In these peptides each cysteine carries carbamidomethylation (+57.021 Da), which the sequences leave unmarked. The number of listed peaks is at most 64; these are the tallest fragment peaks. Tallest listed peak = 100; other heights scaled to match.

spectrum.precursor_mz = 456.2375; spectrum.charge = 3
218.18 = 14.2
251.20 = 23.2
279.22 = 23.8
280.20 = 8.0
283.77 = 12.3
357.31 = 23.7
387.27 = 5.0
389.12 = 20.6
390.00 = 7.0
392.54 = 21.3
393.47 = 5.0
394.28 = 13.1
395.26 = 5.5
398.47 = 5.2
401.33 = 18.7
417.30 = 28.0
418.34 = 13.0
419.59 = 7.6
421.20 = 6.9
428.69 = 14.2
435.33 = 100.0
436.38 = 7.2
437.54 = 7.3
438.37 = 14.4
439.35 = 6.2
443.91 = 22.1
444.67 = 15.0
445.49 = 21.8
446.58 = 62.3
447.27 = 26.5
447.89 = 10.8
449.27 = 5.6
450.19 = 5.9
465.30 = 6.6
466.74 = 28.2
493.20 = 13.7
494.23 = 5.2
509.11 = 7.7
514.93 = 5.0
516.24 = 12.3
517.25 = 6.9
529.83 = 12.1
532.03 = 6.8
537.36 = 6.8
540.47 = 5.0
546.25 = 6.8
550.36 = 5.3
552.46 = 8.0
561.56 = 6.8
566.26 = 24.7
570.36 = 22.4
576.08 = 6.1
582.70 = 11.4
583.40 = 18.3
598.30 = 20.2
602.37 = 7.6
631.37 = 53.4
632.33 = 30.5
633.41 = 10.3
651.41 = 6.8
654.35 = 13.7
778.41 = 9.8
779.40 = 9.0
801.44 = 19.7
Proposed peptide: GNSKPVAFMPYR
Estimated confidence: almost certain
Molecular formula: C62H95N17O16S
Theoretical neutral mass: 1365.6863 Da
Intensity explained: 33%
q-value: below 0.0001
Stretches of unproven order: G1-N2, S3-K4, P5-V6, P10-R12
Fragment annotation: 435.33 y3 | 466.74 b9^2+ | 417.30 y3-18 | 566.26 y4 | 357.31 y5^2+ | 598.30 y10^2+ | 801.44 b8 | 401.33 b8^2+ | 583.40 b6 | 218.18 y3^2+ | 654.35 b7 | 436.38 y3 isotope | 387.27 b4

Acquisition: The analysed material came from Magallana gigas. The sample: material: gill mitochondria; extract: phosphoprotein-enriched mitochondrial proteins. Protease: trypsin. MS2 resolution: low (0.5 m/z tolerance).